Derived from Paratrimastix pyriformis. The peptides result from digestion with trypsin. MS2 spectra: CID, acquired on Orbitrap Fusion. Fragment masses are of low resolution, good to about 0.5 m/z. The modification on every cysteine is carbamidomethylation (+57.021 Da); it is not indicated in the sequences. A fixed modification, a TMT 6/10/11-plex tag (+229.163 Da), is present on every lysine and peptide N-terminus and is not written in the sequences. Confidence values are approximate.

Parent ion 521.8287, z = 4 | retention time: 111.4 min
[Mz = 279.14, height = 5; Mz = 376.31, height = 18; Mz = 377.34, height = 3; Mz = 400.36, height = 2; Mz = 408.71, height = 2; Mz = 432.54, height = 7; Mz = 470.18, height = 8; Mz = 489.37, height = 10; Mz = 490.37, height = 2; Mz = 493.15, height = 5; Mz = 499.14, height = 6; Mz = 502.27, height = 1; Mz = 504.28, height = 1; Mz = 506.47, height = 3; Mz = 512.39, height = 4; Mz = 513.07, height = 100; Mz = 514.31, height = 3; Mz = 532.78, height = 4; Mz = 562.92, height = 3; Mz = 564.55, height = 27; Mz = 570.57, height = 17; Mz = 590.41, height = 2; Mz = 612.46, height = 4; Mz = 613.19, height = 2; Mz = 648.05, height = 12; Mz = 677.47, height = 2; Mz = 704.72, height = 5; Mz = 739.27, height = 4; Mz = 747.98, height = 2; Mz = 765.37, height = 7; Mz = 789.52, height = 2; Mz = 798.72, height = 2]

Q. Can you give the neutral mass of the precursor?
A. Multiplying (m/z − 1.00728) by 4 gives a neutral mass of 2083.286 Da.

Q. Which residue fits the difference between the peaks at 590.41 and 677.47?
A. The gap amounts to 87.06; the matching residue is serine (S) at residue mass 87.03.

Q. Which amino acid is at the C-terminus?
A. K = lysine.

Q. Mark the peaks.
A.
376.31,y1
489.37,y2
590.41,y3
677.47,y4
400.36,b3²⁺
506.47,b5²⁺
562.92,b6²⁺
612.46,b7²⁺
648.05,b8²⁺
704.72,b9²⁺
377.34,y1 isotope
490.37,y2 isotope

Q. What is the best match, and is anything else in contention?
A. KPDPDIVALSTLK (99%)

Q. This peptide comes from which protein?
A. FHA domain-containing protein (PAPYR_1221, A0ABQ8UT94), residues 31 to 43.

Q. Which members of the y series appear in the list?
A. y1, y2, y3 and y4.

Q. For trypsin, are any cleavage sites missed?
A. Missed sites: 0.

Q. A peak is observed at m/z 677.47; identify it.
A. The peak at m/z 677.47 comes from y4, that is, the last 4 residues (STLK), charge 1+.